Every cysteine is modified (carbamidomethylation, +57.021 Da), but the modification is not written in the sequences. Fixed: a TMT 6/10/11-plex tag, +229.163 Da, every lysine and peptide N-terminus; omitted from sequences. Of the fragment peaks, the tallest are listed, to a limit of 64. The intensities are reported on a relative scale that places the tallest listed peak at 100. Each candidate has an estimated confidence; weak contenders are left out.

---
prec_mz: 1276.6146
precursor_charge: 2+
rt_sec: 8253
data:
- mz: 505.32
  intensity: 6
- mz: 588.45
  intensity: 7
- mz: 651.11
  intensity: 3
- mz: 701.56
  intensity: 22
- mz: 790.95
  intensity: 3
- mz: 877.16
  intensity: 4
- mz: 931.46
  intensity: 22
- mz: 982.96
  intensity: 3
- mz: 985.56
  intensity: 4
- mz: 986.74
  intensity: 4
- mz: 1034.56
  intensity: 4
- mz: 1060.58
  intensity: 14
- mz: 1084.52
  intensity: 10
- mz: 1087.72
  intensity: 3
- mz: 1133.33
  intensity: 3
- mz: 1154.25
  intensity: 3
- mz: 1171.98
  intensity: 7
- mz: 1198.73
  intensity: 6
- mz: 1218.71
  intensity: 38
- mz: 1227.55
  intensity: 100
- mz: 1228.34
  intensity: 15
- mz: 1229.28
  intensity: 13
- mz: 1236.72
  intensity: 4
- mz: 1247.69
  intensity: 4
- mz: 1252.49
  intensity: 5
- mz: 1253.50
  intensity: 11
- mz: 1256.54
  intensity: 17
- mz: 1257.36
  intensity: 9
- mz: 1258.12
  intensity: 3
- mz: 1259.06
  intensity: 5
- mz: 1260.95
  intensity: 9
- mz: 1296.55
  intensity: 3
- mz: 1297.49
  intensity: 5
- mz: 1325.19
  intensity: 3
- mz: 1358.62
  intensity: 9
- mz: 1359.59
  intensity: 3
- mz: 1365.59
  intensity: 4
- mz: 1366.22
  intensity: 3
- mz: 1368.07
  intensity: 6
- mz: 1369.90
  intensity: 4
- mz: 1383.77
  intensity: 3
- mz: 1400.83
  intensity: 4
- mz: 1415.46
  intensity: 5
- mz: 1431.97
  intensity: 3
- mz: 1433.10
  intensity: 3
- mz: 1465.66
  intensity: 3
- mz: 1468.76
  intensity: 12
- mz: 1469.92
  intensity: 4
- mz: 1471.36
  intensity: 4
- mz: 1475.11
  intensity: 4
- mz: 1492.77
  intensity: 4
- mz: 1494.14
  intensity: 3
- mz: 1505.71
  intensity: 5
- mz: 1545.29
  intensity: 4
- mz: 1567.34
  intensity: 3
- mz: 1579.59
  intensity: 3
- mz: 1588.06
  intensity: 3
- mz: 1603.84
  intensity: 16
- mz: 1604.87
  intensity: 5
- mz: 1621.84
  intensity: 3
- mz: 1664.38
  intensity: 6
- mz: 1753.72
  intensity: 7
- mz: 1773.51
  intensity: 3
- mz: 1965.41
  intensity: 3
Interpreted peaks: y2 at 505.32; y4 at 701.56; y7 at 1084.52; y9 at 1296.55; y11 at 1492.77; y12 at 1621.84; y15 2+ at 982.96; b4 at 588.45; b7 at 931.46; b8 at 1060.58; b10 at 1256.54; b12 at 1468.76; y9-H3PO4 at 1198.73; y12-H2O at 1603.84; b15-H3PO4 at 1753.72; parent-H3PO4 2+ at 1227.55; b10 isotope at 1257.36; b12 isotope at 1469.92; y12-H2O isotope at 1604.87
Best hit: ASLSPMDEPVPDSES(+79.97)PVEK (very likely); or ASLSPMDEPVPDS(+79.97)ESPVEK (long shot)
Mods: phosphorylation on S15
Chemical formula: C101[13C]8H177N22[15N]2O41PS
Monoisotopic mass: 2551.2170 Da
Precursor mass error: -0.9 ppm
Matched intensity: 52%
Backbone bonds with an ion: 7 of 18
Protein: Microtubule-associated protein 1B (Map1b, P14873)
Protein positions: 1370-1388
Order not fixed by the main ion series: A1-S4, P5-D7, P9-V10, P11-D12, S13-S15, P16-V17, E18-K19

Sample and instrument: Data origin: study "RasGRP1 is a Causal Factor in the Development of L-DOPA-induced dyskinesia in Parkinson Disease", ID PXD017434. This sample is of Mus musculus origin. The sample: material: striatum; treatment: L-DOPA; extract: phosphopeptide enrichment (Fe-NTA). Digested with trypsin. Instrument used: Orbitrap Fusion. Fragmentation used: CID. MS2 resolution: low (0.5 m/z tolerance).